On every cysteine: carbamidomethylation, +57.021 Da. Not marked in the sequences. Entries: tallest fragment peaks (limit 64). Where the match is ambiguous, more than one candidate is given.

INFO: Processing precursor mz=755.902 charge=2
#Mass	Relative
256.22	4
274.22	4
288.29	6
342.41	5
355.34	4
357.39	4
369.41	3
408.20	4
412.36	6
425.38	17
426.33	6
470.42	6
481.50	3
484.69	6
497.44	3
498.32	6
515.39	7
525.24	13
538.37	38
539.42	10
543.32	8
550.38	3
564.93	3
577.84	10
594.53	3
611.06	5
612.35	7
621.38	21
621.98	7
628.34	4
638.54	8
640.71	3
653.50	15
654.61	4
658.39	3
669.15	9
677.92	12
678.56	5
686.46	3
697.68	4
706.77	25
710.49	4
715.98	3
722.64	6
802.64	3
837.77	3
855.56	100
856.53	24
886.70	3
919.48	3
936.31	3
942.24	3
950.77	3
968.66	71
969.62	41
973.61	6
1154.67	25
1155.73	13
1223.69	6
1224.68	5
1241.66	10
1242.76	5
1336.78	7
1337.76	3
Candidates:
* VGLSWLDSDLHLR	99%
Molecular formula: C68H107N19O20; Share of listed intensity explained: 76%; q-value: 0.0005; Neutral mass: 1509.789 Da; Order taken from the database: D7-S8, L12-R13
Matched peaks: 855.56 y7+, 968.66 y8+, 969.62 y8+ iso1, 538.37 y4+, 1154.67 y9+, 706.77 y12++, 856.53 y7+ iso1, 621.38 y10++, 425.38 y3+, 653.50 y5+, 1155.73 y9+ iso1, 525.24 b5-H2O+, 677.92 y11++, 577.84 y9++, 1241.66 y10+, 539.42 y4+ iso1, 669.15 b12++ or y11-H2O++, 638.54 b6-H2O+, 543.32 b5+, 515.39 a5+, 288.29 y2+, 973.61 b9+, 426.33 y3+ iso1, 1242.76 y10+ iso1, 654.61 y5+ iso1, 357.39 b4+

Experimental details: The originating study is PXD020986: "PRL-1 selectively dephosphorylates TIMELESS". The analysed material came from Drosophila melanogaster. tagged TIM or PER with kinases, plus PRL-1 or PRL-1 dsRNA. Recorded for this sample: strain: S2; material: cells, immunoprecipitated gel band. Proteins were digested with trypsin. Spectra from LTQ Orbitrap Elite, fragmentation method CID. Expect fragment mass errors of up to 0.5 m/z.